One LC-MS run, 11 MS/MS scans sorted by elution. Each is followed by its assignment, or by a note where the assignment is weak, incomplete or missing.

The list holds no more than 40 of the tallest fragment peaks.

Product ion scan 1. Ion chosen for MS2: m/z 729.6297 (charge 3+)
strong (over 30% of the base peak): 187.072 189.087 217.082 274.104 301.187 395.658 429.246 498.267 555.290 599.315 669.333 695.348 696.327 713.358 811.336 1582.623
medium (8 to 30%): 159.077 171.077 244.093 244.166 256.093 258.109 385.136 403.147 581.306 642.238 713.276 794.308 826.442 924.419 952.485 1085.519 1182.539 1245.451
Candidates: {"SEGEGEAASADDGSLNTS(ph)GAGPK": "high"}
Modified residues: phosphorylation on S18
Theoretical neutral mass: 2185.8648 Da
Observed mass: 2185.867 Da
Order not shown by the fragments: S1-E2, G5-S14, N16-S18, G19-A20, P22-K23
Peaks accounted for: {"y2": 244.166, "y3": 301.187, "y5": 429.246, "y8": 811.336, "y9": 924.419, "b2": 217.082, "b3": 274.104, "b4": 403.147, "y6-H3PO4": 498.267, "y7-H3PO4": 599.315, "y8-H3PO4": 713.358, "y8-NH3": 794.308, "y9-H3PO4": 826.442, "y12-H3PO4": 1085.519, "b3-H2O": 256.093, "b4-H2O": 385.136, "b7-H2O": 642.238, "b8-H2O": 713.276, "b14-H2O": 1245.451, "a2": 189.087, "internal AS": 159.077, "internal EG": 187.072, "internal GEG": 244.093, "internal GEA": 258.109}

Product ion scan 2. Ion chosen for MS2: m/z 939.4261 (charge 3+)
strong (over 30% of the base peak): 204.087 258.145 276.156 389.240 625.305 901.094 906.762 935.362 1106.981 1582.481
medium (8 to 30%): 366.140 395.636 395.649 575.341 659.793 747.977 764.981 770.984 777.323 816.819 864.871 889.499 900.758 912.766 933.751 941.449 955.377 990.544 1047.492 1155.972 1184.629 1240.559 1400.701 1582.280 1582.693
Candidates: {"NVGERS(ph)PDQSEHTDGHTSVQSVIEK": "fairly high"}
Modified residues: phosphorylation on S6
Theoretical neutral mass: 2815.2410 Da
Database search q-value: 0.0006
Observed mass: 2815.256 Da
Order not shown by the fragments: N1-S6, P7-D8, Q9-H12, T13-D14, G15-H16, S18-Q20, S21-V22, E24-K25
Peaks accounted for: {"y2": 276.156, "y3": 389.240, "y5": 575.341, "y8": 889.499, "y9": 990.544, "y11": 1184.629, "y13": 1400.701, "y17++": 941.449, "y19++": 1047.492, "b8": 935.362, "b14++": 816.819, "y2-H2O": 258.145, "b6-H3PO4": 625.305, "b12-H3PO4++": 659.793, "b16-H3PO4++": 864.871, "b17-H2O++": 955.377, "b21-H2O++": 1155.972, "p-H3PO4+++": 906.762, "p-NH3+++": 933.751}

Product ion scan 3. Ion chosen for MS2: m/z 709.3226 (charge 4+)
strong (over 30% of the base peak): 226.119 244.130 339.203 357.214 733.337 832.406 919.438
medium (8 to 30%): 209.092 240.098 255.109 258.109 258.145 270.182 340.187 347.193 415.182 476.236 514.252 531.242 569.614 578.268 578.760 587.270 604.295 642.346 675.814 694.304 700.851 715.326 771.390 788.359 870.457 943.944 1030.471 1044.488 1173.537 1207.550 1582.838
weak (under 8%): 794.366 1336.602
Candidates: {"DKLPSTEVKEDSAYGS(ph)QSVEQEAEK": "medium", "DKLPSTEVKEDS(ph)AYGSQSVEQEAEK": "very low", "DKLPSTEVKEDSAY(ph)GSQSVEQEAEK": "very low"}
The site of the modification is ambiguous.
Observed mass: 2833.261 Da
Peaks accounted for, assuming the first: {"y3": 347.193, "y4": 476.236, "y5": 604.295, "y6": 733.337, "y7": 832.406, "y8": 919.438, "b2": 244.130, "b3": 357.214, "b6": 642.346, "b7": 771.390, "b8": 870.457, "b13++": 700.851, "y2-H2O": 258.145, "y5-NH3": 587.270, "y6-H2O": 715.326, "y9-NH3": 1030.471, "y11-H3PO4": 1173.537, "y12-H3PO4": 1336.602, "b2-H2O": 226.119, "b3-H2O": 339.203, "b3-NH3": 340.187, "internal EQ-H2O": 240.098, "internal EQ": 258.109, "internal PSTE": 415.182, "internal PSTEV": 514.252}

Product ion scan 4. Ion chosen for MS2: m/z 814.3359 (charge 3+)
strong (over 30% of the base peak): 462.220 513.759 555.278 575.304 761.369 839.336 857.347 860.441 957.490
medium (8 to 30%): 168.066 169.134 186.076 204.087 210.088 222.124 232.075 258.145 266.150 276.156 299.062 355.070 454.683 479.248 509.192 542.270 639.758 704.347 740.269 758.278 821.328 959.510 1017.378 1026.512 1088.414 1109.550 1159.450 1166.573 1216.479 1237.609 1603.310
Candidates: {"EM(ox)EHNTVC(cam)AAGTS(ph)PVGEIGEEK": "fairly high"}
Modified residues: oxidation on M2, carbamidomethylation on C8 and phosphorylation on S13
Theoretical neutral mass: 2439.9924 Da
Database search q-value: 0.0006
Observed mass: 2439.986 Da
Order not shown by the fragments: E1-T6, T12-S13, G19-E20, E21-K22
Peaks accounted for: {"y2": 276.156, "y4": 462.220, "y5": 575.304, "y6": 704.347, "y7": 761.369, "y8": 860.441, "y9": 957.490, "y9++": 479.248, "b6": 758.278, "b7": 857.347, "b8": 1017.378, "b8++": 509.192, "b9": 1088.414, "b10": 1159.450, "b11": 1216.479, "y2-H2O": 258.145, "y10-H3PO4": 1026.512, "y10-H3PO4++": 513.759, "b6-H2O": 740.269, "b7-H2O": 839.336, "internal C(cam)A": 232.075}

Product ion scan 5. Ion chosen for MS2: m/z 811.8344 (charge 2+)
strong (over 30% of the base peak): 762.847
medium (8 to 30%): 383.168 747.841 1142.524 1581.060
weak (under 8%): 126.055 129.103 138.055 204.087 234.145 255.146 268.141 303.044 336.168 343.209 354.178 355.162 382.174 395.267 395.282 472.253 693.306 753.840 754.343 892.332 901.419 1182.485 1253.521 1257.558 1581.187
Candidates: {"(ac)-S(ph)RDPGSGGWEEAPR": "fairly high"}
Modified residues: acetylation on the N-terminus and phosphorylation on S1
Theoretical neutral mass: 1621.6522 Da
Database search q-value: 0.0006
Observed mass: 1621.654 Da
Order not shown by the fragments: S1-R2, P4-S6, G7-E10, A12-R14
Peaks accounted for: {"y3": 343.209, "y4": 472.253, "y8": 901.419, "y11": 1142.524, "y12": 1257.558, "y2-NH3": 255.146, "b2-H3PO4": 268.141, "b3-H3PO4": 383.168, "b11-H3PO4": 1182.485, "b12-H3PO4": 1253.521, "p-H3PO4++": 762.847}

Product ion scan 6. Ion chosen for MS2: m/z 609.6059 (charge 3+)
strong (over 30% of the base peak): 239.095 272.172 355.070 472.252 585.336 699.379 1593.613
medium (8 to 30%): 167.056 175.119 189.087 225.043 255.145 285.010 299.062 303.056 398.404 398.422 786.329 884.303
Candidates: {"S(ph)ESQKEDPFNIAEPR": "low", "SES(ph)QKEDPFNIAEPR": "low"}
The site of the modification is ambiguous.
Observed mass: 1825.796 Da
Peaks accounted for, assuming the first: {"y1": 175.119, "y2": 272.172, "y4": 472.252, "y5": 585.336, "y6": 699.379, "b7": 884.303, "y2-NH3": 255.145, "b7-H3PO4": 786.329}

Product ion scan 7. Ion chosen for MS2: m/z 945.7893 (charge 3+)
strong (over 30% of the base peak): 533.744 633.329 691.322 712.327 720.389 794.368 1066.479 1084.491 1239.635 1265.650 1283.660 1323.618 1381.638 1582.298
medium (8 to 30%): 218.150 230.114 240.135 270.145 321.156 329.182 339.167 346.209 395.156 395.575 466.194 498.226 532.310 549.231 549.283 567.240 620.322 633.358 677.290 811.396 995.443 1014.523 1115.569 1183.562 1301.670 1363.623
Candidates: {"QEGPATQVDSAVGTLPATS(ph)PQSTSVQAK": "fairly high"}
Modified residues: phosphorylation on S19
Theoretical neutral mass: 2834.3335 Da
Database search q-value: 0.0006
Observed mass: 2834.346 Da
Order not shown by the fragments: Q1-Q7, D9-A11, G13-L15, P16-Q21, S24-V25, A27-K28
Peaks accounted for: {"y2": 218.150, "y3": 346.209, "y5": 532.310, "y6": 633.358, "y7": 720.389, "y13": 1381.638, "y13++": 691.322, "b7": 712.327, "b8": 811.396, "b11": 1084.491, "b12": 1183.562, "y3-NH3": 329.182, "y10-H3PO4": 1014.523, "y11-H3PO4": 1115.569, "y13-H3PO4": 1283.660, "y13-H2O": 1363.623, "b4-NH3": 395.156, "b5-NH3": 466.194, "b6-NH3": 567.240, "b8-NH3": 794.368, "b10-H2O": 995.443, "b11-H2O": 1066.479, "b14-H2O": 1323.618, "a2": 230.114, "internal PAT": 270.145}

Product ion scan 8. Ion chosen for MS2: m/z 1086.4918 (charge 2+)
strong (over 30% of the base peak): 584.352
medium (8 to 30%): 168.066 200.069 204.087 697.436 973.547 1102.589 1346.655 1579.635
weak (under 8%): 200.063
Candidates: {"LLSS(ph)ESEDEEEFIPLAQR": "low", "LLS(ph)SESEDEEEFIPLAQR": "very low", "LLSSES(ph)EDEEEFIPLAQR": "very low"}
The site of the modification is ambiguous.
Observed mass: 2170.969 Da
Peaks accounted for, assuming the first: {"y5": 584.352, "y6": 697.436, "y8": 973.547, "y9": 1102.589, "y11": 1346.655}

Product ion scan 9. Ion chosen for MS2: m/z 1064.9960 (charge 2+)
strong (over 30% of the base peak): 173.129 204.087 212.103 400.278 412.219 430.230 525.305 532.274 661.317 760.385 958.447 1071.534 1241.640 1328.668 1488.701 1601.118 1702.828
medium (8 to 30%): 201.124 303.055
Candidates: {"SIQTIC(cam)SGLLT(ph)DVEDQAAK": "high"}
Modified residues: carbamidomethylation on C6 and phosphorylation on T11
Theoretical neutral mass: 2127.9759 Da
Observed mass: 2127.977 Da
Order not shown by the fragments: S1-I2, Q3-T4, I5-D12, D15-K19
Peaks accounted for: {"y5": 532.274, "y6": 661.317, "y7": 760.385, "b2": 201.124, "b4": 430.230, "y9-H3PO4": 958.447, "y10-H3PO4": 1071.534, "y12-H3PO4": 1241.640, "y13-H3PO4": 1328.668, "y14-H3PO4": 1488.701, "y16-H3PO4": 1702.828, "b4-H2O": 412.219, "b5-H2O": 525.305, "a2": 173.129}

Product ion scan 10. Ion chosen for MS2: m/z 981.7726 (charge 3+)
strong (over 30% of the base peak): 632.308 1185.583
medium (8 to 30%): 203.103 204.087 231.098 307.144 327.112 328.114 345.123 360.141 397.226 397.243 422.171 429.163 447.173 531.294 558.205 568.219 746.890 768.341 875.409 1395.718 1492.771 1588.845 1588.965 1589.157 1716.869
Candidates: {"TEESEPLPSC(cam)PGS(ph)PPLPDDLLPLDC(cam)K": "low", "TEESEPLPS(ph)C(cam)PGSPPLPDDLLPLDC(cam)K": "very low", "TEES(ph)EPLPSC(cam)PGSPPLPDDLLPLDC(cam)K": "very low"}
The site of the modification is ambiguous.
Observed mass: 2942.296 Da
Peaks accounted for, assuming the first: {"y2": 307.144, "y3": 422.171, "y5": 632.308, "y10": 1185.583, "y12": 1395.718, "y13": 1492.771, "y13++": 746.890, "b2": 231.098, "b3": 360.141, "b4": 447.173, "b4-H2O": 429.163, "b5-H2O": 558.205, "b7-H2O": 768.341, "a2": 203.103, "internal PSC(cam)-H2O": 327.112, "internal PDD": 328.114, "internal PSC(cam)": 345.123}

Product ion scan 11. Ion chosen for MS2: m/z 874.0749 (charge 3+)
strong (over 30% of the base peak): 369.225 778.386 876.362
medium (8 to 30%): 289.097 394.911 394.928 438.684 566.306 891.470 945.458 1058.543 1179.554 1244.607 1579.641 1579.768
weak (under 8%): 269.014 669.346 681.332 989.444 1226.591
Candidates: {"TPILEDFELEGVC(cam)QLPDQS(ph)PPR": "fairly high"}
Modified residues: carbamidomethylation on C13 and phosphorylation on S19
Theoretical neutral mass: 2619.1928 Da
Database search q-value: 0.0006
Observed mass: 2619.203 Da
Order not shown by the fragments: T1-D6, F7-E8, E10-G11, V12-Q14, P16-S19, P20-R22
Peaks accounted for: {"y3": 369.225, "y7": 876.362, "y7++": 438.684, "y8": 989.444, "b6": 669.346, "b8": 945.458, "b9": 1058.543, "b11": 1244.607, "y5-H3PO4": 566.306, "y6-H3PO4": 681.332, "y7-H3PO4": 778.386, "y8-H3PO4": 891.470, "y10-H3PO4": 1179.554, "b11-H2O": 1226.591, "internal C(cam)Q": 289.097}

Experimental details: The origin of the sample is Homo sapiens. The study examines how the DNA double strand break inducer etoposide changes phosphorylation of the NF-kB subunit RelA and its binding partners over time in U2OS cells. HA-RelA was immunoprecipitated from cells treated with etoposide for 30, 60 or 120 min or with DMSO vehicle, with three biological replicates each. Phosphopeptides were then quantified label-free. Conditions of this sample: strain: U2OS; material: cells; genotype: stable HA-RelA expression; treatment: etoposide; dose: 50 µM; time: 30 min; medium: DMEM with 10% FBS; extract: anti-HA RelA immunoprecipitation, TiO2 phosphopeptide enrichment. Proteins were digested with trypsin. Run on Q Exactive HF, fragmented with HCD.